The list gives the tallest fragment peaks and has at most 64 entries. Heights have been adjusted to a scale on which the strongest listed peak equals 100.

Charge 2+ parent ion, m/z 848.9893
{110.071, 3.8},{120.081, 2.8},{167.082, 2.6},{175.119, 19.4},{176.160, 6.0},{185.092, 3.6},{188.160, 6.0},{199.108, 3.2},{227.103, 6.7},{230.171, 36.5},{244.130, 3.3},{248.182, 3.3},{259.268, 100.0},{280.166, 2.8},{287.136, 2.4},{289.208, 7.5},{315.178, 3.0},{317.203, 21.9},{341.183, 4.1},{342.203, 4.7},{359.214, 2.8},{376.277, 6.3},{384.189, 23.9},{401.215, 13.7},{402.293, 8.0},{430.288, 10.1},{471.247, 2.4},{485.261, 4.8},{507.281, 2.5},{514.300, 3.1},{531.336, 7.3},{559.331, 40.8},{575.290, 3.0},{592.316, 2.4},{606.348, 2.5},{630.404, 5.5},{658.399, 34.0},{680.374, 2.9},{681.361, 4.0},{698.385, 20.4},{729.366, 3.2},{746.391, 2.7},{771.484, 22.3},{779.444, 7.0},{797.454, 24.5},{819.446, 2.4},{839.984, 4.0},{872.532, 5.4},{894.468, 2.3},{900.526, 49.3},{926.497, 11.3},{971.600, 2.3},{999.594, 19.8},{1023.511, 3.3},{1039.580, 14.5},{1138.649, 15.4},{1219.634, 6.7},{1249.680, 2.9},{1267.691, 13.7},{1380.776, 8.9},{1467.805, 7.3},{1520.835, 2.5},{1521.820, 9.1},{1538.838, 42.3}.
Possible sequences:
- (+229.16)-SIEVIEVPSIPER	firm, 99%
Calculated monoisotopic mass: 1695.9610 Da
Mass error: +1.8 ppm
Backbone bonds with an ion: 10 of 12
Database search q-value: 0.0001
Protein match: Mannose-6-phosphate isomerase ManA (manA, O31646)
Measured neutral mass: 1695.964 Da
Residues whose order the peaks leave open: P8-S9, P11-E12
Fragment matches:
167.082  PS-H2O internal
175.119  y1
185.092  PS internal
199.108  PE-CO internal
227.103  PE internal
230.171  tag ion
287.136  y2-NH3
289.208  a1
317.203  b1
341.183  y6-NH3^2
342.203  IEV internal
384.189  y3-NH3
401.215  y3
402.293  a2
430.288  b2
471.247  EVIE internal
514.300  y4
531.336  a3
559.331  b3
630.404  a4
658.399  b4
680.374  y6-H2O
681.361  y6-NH3
698.385  y6
771.484  b5
779.444  y7-H2O
797.454  y7
839.984  prec-H2O^2
872.532  a6
900.526  b6
926.497  y8
971.600  a7
999.594  b7
1039.580  y9
1138.649  y10
1249.680  y11-H2O
1267.691  y11
1380.776  y12

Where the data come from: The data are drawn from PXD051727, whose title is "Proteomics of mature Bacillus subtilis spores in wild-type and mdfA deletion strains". Species of origin: Bacillus subtilis PY79. Sample details: strain: PY79; material: mature spores; extract: high pH reversed-phase peptide fraction; fraction: 3. Protease used: trypsin. The spectra were recorded on Orbitrap Fusion.